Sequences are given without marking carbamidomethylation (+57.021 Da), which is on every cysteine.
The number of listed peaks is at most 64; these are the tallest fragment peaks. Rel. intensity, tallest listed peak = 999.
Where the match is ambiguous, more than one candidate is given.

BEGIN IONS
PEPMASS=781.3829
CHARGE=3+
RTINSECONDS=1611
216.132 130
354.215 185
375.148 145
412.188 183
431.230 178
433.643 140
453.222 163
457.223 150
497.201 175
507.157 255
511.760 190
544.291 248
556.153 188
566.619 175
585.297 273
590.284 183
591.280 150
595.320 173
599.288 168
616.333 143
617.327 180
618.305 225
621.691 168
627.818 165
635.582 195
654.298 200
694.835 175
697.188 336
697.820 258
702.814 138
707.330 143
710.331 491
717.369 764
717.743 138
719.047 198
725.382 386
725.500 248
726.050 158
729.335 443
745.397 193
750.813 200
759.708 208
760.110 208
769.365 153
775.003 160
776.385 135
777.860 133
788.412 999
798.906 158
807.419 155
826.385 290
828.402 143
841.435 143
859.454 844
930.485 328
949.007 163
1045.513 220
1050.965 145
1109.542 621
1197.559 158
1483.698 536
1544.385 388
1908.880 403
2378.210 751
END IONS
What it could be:
1. AESKPESPPVSSTDAAATPAATEK - high, 90%
Precursor mass error: -0.7 ppm | Matched intensity: 45% | Bond coverage: 10 of 23 | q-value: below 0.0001 | Measured neutral mass: 2341.127 Da
What each peak is: int. SK = 216.132, int. STDA = 375.148, b(9)-H2O²⁺ = 453.222, b(10)²⁺ = 511.760, b(12)-NH3²⁺ = 590.284, y(6) = 616.333, b(14)-H2O²⁺ = 697.820, y(7) = 717.369, b(7) = 729.335, b(16)-NH3²⁺ = 769.365, b(16)²⁺ = 777.860, y(8) = 788.412, y(17)-NH3²⁺ = 798.906, y(17)²⁺ = 807.419, b(8) = 826.385, y(9)-H2O = 841.435, y(9) = 859.454, y(10) = 930.485, y(11) = 1045.513, b(11) = 1109.542, b(15) = 1483.698, y(20)-H2O = 1908.880

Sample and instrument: Cleaved with trypsin. Acquired on timsTOF Pro.